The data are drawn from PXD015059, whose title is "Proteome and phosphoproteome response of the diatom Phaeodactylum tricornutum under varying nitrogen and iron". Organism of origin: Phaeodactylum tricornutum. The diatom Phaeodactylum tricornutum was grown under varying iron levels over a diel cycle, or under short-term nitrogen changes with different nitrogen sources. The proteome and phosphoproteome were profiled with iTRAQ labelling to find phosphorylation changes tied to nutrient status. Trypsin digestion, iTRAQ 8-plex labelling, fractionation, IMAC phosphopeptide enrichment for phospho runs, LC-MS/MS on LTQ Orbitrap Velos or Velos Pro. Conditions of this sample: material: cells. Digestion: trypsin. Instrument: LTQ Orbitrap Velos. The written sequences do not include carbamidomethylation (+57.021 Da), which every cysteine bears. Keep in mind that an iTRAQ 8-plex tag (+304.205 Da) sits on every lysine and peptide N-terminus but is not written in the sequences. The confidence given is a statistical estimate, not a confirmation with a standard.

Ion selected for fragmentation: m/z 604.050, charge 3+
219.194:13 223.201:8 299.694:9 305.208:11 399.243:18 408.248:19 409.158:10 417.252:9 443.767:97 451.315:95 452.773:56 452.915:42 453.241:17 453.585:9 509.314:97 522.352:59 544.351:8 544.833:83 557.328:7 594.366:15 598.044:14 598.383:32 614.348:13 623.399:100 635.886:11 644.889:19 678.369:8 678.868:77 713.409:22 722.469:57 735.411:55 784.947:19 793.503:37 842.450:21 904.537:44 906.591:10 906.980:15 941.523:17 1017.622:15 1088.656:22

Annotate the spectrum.
y1 451.315, y2 522.352, y3 623.399, y4 722.469, y5 793.503, y6 906.591, b7 904.537, b8 1017.622, b9 1088.656, prec-H2O^3+ 598.044

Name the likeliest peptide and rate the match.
{"AVVASTALAVTAK": 0.99}

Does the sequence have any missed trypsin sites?
Zero missed sites.

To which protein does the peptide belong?
Uncharacterized protein (PHATRDRAFT_34295, B7FVM5), residues 113 to 125.

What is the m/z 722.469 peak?
The signal at m/z 722.469 corresponds to y4, namely the last 4 residues (VTAK), charge 1+.

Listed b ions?
b7, b8 and b9.